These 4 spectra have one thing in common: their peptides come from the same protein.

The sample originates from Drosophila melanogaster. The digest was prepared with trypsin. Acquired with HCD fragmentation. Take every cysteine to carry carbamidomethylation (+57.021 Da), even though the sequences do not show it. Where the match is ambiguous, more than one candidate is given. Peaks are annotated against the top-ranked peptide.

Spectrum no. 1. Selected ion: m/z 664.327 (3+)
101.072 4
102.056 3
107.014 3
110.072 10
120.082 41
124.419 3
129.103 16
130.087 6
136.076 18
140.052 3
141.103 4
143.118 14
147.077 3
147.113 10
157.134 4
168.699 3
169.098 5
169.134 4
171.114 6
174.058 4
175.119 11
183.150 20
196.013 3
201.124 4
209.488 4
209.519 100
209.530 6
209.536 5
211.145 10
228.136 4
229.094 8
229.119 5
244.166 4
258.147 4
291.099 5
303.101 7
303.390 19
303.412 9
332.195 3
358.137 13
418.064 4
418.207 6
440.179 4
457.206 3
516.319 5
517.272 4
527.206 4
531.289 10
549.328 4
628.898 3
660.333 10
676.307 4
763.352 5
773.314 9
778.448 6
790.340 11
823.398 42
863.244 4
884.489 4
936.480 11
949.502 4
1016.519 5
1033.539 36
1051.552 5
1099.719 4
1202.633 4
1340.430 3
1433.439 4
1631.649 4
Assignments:
175.119,y1
418.207,y3
531.289,y4
660.333,y5
823.398,y6
936.480,y7
1033.539,y8
517.272,y8++
229.094,b2
358.137,b3
457.206,b4
790.340,b7
440.179,b4-NH3
773.314,b7-NH3
102.056,immonium E
120.082,immonium F
136.076,immonium Y
Peptide: NNEVADFPAPIYELNER (confidence 99%)

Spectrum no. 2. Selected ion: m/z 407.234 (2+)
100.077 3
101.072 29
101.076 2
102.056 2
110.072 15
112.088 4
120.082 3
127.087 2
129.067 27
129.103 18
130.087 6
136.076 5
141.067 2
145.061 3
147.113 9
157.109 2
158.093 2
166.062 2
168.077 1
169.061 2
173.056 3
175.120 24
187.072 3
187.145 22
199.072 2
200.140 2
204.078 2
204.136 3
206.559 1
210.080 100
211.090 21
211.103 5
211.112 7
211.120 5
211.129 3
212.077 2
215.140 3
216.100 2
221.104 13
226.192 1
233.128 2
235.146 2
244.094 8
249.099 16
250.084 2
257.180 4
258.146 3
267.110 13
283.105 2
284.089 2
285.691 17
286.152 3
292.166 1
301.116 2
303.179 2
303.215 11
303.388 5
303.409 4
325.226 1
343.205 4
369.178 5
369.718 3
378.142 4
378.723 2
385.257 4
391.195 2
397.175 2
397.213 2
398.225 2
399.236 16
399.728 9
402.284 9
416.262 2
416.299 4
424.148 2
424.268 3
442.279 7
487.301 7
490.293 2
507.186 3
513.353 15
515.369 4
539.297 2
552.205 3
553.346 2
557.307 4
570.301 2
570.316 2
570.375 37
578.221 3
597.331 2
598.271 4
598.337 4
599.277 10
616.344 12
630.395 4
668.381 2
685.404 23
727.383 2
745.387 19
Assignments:
147.113,y1
303.215,y2
416.299,y3
513.353,y4
257.180,y4++
570.375,y5
285.691,y5++
685.404,y6
343.205,y6++
378.723,y7++
129.067,b2
244.094,b3
301.116,b4
129.103,y1-H2O
130.087,y1-NH3
553.346,y5-NH3
668.381,y6-NH3
369.718,y7-H2O++
283.105,b4-H2O
101.072,a2
216.100,a3
398.225,p-H2O++
424.268,GPLR internal
112.088,immonium R-NH3
Peptide: GADGPLRK (confidence 99%)

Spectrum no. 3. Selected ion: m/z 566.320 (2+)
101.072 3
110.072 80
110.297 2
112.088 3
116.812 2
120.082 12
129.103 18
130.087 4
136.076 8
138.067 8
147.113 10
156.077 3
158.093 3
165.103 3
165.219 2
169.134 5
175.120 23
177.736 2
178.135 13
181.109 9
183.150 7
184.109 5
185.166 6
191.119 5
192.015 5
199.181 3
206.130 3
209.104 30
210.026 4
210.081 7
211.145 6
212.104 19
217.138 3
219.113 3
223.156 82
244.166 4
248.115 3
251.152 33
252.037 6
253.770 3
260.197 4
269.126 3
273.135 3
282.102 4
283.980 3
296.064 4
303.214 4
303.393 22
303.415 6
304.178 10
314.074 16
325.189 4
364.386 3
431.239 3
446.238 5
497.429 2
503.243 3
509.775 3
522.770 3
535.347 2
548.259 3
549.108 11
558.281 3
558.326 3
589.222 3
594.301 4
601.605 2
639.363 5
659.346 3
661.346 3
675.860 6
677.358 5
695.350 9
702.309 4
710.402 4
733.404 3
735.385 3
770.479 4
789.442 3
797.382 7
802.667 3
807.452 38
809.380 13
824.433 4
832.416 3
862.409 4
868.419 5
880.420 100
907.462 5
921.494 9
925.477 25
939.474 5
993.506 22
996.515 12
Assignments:
147.113,y1
260.197,y2
639.363,y5
710.402,y6
807.452,y7
921.494,y8
509.775,y9++
211.145,b2
325.189,b3
735.385,b7
129.103,y1-H2O
130.087,y1-NH3
183.150,a2
548.259,PANQH internal
661.346,PANQHL internal
101.072,immonium Q
110.072,immonium H
Peptide: LPNPANQHLK (confidence 99%)
Likely also present: HIASFEAAER, charge 2, m/z 565.79; its peaks: y1 175.120, b2 251.152, y4 446.238, y7 809.380, y8 880.420, y9 993.506

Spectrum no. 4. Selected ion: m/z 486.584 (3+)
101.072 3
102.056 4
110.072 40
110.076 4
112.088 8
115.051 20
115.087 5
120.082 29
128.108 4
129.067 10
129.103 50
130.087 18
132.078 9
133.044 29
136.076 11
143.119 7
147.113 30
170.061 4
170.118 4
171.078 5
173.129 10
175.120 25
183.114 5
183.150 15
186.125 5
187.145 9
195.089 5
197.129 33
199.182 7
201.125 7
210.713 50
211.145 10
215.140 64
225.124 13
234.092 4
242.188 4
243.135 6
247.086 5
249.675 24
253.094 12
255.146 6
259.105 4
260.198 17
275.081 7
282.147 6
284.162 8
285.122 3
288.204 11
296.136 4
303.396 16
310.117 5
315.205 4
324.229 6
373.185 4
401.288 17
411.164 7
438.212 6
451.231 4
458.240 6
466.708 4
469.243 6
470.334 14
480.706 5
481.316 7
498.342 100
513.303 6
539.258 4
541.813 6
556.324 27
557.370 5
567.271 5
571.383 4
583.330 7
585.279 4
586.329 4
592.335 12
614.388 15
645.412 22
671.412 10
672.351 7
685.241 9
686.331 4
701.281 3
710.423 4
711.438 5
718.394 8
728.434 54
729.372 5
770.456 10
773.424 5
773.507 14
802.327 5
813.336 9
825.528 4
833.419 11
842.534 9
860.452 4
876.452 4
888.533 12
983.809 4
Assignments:
175.120,y1
288.204,y2
401.288,y3
498.342,y4
249.675,y4++
645.412,y5
773.507,y6
888.533,y7
513.303,y8++
541.813,y9++
592.335,y10++
672.351,y11++
115.051,b2
275.081,b3
685.241,b7
813.336,b8
480.706,b9++
481.316,y4-NH3
583.330,y10-H2O++
247.086,a3
729.372,p++
296.136,TGH internal
310.117,GHD internal
324.229,PIL internal
411.164,TGHD internal
438.212,GHDK internal
110.072,immonium H
112.088,immonium R-NH3
120.082,immonium F
133.044,immonium C(cam)
Peptide: GGCTGHDKFPILR (confidence 99%)
Likely also present: EIGGGSPILK, charge 2, m/z 485.78; its peaks: y1 147.113, b2 243.135, y2 260.198, y4 470.334, y5 557.370, y6 614.388, y7 671.412, y8 728.434

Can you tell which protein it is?
Chitinase-like protein Idgf4 (Idgf4, Q9W303).

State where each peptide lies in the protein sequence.
NNEVADFPAPIYELNER (254-270), LPNPANQHLK (346-355), GADGPLRK (356-363), GGCTGHDKFPILR (424-436).

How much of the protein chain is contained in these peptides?
Coverage by residue: 48 of 442 (11%).